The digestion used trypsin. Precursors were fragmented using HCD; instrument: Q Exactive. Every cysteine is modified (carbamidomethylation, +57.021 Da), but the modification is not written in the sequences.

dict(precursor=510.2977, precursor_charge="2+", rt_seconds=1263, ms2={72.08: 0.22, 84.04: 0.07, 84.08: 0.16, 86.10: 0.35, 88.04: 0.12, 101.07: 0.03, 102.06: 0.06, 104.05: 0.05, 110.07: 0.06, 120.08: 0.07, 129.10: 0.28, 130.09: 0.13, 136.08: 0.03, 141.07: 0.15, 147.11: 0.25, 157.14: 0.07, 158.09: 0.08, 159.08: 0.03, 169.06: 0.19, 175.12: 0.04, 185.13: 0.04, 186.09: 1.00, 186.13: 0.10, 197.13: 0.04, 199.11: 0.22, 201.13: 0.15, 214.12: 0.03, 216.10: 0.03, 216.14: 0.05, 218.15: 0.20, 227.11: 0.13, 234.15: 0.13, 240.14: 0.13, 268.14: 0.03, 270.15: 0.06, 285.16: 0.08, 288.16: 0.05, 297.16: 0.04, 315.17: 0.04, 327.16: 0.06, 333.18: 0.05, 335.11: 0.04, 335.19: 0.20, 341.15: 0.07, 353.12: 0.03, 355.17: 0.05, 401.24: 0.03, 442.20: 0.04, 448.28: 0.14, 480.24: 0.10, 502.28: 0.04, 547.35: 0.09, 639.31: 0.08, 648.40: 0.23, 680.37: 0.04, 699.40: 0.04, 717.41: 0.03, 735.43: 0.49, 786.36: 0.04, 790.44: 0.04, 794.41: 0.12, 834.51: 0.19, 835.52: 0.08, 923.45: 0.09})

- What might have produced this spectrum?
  {"ANVSTVLTSK": 0.99}

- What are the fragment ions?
  imm(V) = 72.08 | imm(K-NH3) = 84.08 | imm(L/I) = 86.10 | y1-H2O = 129.10 | y1-NH3 = 130.09 | y1 = 147.11 | a2 = 158.09 | b2-NH3 = 169.06 | b2 = 186.09 | NV-CO internal = 186.13 | TV internal = 201.13 | NV internal = 214.12 | y2-H2O = 216.14 | y2 = 234.15 | b3-NH3 = 268.14 | VST-H2O internal = 270.15 | b3 = 285.16 | VST internal = 288.16 | y3 = 335.19 | b4-NH3 = 355.17 | STVL internal = 401.24 | y4 = 448.28 | y5 = 547.35 | y6 = 648.40 | y7-H2O = 717.41 | y7 = 735.43 | y8 = 834.51